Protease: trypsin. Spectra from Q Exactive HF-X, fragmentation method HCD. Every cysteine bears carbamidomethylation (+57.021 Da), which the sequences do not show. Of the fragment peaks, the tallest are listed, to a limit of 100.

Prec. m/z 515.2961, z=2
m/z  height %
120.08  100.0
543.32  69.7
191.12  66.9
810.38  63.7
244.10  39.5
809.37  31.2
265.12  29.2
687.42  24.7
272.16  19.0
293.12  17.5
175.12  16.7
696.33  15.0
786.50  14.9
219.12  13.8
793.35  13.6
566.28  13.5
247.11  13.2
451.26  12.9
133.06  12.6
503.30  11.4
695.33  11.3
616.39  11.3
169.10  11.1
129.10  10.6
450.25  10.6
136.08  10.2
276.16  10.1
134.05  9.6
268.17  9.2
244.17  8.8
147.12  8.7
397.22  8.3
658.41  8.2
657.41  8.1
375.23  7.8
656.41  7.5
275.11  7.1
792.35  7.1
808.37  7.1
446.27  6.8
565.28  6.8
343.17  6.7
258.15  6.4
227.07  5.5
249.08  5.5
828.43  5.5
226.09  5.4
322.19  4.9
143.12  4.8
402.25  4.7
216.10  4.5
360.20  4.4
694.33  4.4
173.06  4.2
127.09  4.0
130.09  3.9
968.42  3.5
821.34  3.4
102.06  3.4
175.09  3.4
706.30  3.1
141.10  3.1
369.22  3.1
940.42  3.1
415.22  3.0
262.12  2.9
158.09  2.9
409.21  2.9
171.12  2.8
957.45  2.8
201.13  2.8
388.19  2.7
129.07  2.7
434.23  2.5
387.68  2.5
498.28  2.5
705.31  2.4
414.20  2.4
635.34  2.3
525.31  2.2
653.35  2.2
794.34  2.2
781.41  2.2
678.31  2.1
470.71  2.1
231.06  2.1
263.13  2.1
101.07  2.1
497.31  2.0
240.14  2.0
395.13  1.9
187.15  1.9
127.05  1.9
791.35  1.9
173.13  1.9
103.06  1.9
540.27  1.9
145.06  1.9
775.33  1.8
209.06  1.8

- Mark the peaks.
    175.12 y1 +R
  402.25 y4 +AGV
  503.30 y5 +T
  616.39 y6 +I
  687.42 y7 +A
  786.50 y8 +V
  244.10 b2 +DQ
  343.17 b3 +V
  158.09 y1-NH3
  226.09 b2-H2O
  227.07 b2-NH3
  216.10 a2
  101.07 Imm-Q

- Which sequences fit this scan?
  1. DQVAITAGVR, secure, 99%
Further peaks fit a co-eluting peptide: AFNEDQFR, 2+, precursor 513.74. Ions: b2 219.12, y2 322.19, y3 450.25, y4 565.28, y5 694.33, y6 808.37